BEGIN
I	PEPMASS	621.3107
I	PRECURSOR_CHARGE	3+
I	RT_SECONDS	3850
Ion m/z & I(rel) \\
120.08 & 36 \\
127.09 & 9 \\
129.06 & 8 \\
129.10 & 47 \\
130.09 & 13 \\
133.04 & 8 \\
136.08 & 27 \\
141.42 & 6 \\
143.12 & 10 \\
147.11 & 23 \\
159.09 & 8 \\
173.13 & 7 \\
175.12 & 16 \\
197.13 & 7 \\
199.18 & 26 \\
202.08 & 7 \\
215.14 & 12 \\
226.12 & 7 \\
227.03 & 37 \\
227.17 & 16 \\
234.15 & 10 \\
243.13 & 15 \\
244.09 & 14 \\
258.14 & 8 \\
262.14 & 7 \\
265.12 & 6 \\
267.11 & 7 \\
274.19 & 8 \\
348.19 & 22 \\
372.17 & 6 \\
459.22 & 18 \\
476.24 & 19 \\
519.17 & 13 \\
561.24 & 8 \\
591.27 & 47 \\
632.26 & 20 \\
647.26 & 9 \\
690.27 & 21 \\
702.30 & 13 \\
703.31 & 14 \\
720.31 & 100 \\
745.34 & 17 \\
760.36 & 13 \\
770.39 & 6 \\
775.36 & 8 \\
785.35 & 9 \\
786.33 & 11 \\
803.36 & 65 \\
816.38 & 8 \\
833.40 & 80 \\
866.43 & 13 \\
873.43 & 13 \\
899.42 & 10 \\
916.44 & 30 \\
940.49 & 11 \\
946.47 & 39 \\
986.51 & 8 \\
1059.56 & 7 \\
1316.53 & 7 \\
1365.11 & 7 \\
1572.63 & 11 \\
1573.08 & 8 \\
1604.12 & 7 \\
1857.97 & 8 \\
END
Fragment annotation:
ion	m/z
y1	147.11
y2	234.15
y3	348.19
y4	476.24
y5	591.27
y6	720.31
y7	833.40
y8	946.47
y9	1059.56
b4	561.24
b5	690.27
b6	803.36
b7	916.44
y1-H2O	129.10
y1-NH3	130.09
y4-NH3	459.22
y6-H2O	702.30
b6-H2O	785.35
b6-NH3	786.33
b7-NH3	899.42
a6	775.36
int IL-CO	199.18
int NS	202.08
int EI-CO	215.14
int IL	227.17
int EI	243.13
int DQ	244.09
int EEI	372.17
int MEEE	519.17
Candidates, best first:
- K(carb)MEEEILLLEDQNSK (45%)
- (carb)-KMEEEILLLEDQNSK (35%)
Positional isomers that this scan does not fully resolve.

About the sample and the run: The specimen is from Homo sapiens. Host proteins taking part in repair of hepatitis B virus relaxed circular DNA into cccDNA were sought with an in vitro repair system. Streptavidin beads carrying biotinylated HBV rcDNA, or beads without rcDNA as control, were incubated with HepG2-NTCP-K7 cell extract, and the bound proteins were identified by mass spectrometry. Proteins were subjected to digestion with trypsin. Fragmentation was carried out by HCD, with Orbitrap Exploris 480 as the instrument.